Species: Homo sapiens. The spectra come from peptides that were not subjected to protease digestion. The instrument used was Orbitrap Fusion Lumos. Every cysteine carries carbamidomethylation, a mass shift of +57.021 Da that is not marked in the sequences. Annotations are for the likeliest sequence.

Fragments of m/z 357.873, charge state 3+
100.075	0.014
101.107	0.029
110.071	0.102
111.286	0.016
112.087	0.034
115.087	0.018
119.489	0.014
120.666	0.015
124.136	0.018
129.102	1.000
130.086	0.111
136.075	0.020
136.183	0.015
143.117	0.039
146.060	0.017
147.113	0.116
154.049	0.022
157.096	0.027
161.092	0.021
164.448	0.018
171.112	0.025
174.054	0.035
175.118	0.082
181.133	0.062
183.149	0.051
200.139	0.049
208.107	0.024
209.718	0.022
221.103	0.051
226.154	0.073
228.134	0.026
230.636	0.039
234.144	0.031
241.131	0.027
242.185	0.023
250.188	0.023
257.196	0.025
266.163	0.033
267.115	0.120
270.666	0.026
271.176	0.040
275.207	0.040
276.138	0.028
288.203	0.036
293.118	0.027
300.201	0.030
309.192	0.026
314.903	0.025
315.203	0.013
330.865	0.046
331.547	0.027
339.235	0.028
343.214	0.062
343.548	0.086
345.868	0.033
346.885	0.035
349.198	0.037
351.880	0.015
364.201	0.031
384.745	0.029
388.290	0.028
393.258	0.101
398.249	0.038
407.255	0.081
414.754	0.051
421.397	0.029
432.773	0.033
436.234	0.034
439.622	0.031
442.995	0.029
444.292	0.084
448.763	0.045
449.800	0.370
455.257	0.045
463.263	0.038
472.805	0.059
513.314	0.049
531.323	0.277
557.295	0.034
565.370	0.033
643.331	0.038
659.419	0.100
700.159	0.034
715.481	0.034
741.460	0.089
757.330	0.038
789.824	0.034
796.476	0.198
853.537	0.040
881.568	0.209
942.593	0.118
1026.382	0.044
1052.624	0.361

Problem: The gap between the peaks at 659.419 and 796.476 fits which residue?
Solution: The distance between the peaks is 137.057, which fits the residue mass of histidine (H), 137.059.

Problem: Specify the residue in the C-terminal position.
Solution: It is arginine (R).

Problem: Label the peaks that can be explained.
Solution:
175.118,y1 +R
288.203,y2 +L
444.292,y4 +GV
531.323,y5 +S
266.163,y5^2
659.419,y6 +K
796.476,y7 +H
276.138,b2 +KM[+15.9949]
271.176,y2-17
513.314,y5-18
349.198,b3-64
101.107,a1
110.071,immonium H
112.087,immonium R-17

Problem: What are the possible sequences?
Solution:
  KM[+15.9949]HKSGVLR (confidence 99%)

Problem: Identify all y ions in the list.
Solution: y1, y2, y4, y5, y6 and y7.

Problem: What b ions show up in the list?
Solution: b2.